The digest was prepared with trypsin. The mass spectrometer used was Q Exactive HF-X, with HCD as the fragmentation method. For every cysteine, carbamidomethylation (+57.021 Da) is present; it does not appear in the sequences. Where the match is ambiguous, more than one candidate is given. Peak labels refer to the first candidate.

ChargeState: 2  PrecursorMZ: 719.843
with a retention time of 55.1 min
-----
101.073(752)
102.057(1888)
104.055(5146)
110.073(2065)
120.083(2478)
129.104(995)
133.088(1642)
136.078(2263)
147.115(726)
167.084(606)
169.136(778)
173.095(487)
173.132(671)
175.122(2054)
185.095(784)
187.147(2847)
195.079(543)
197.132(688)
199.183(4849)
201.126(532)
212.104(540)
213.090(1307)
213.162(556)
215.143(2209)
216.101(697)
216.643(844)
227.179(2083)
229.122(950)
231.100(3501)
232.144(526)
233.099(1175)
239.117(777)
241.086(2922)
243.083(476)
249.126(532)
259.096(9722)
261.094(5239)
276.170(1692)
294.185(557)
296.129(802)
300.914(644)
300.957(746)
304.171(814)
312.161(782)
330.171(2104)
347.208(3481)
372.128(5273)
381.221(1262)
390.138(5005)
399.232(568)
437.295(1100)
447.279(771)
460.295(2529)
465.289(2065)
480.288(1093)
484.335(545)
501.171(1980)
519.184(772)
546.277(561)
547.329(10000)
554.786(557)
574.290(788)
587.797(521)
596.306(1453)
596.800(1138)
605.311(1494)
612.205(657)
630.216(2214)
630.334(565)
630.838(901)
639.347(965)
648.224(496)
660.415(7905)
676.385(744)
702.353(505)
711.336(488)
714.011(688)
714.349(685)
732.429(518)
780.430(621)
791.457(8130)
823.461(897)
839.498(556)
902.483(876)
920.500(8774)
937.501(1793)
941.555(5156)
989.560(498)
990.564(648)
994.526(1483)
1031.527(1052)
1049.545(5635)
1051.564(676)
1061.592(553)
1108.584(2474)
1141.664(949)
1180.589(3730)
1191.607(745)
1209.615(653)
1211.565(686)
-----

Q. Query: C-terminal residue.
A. Arginine, symbol R.

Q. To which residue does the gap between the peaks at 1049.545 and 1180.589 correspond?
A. The observed gap, 131.044, agrees with the residue mass of methionine (M), 131.040.

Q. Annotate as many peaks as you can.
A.
ion	m/z
y1 +R	175.122
y2 +T	276.170
y3 +A	347.208
y4 +L	460.295
y5 +S	547.329
y6 +L	660.415
y7 +M	791.457
y8 +E	920.500
y9 +E	1049.545
y10 +M	1180.589
b2 +EE	259.096
b3 +M	390.138
b4 +E	519.184
b5 +E	648.224
y8-18	902.483
y9-18	1031.527
b2-18	241.086
b3-18	372.128
b4-18	501.171
b5-18	630.216
a1	102.057
a2	231.100
int(AT)	173.095
int(LS-28)	173.132
int(LS)	201.126
int(EM-28)	233.099
int(EM-18)	243.083
int(EM)	261.094
imm. M	104.055

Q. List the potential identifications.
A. EEMEEMLSLATR
Match probability: 0.99

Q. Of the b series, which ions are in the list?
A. b2, b3, b4 and b5.

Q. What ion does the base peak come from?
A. m/z: 547.329 | Ion: y5 | Description: the last 5 residues (SLATR), charge 1+

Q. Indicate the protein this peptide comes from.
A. Nitroreductase family protein (ydgI, A0A1D2KAH3, Brochothrix thermosphacta), residues 29 to 40.

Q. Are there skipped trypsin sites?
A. It has none.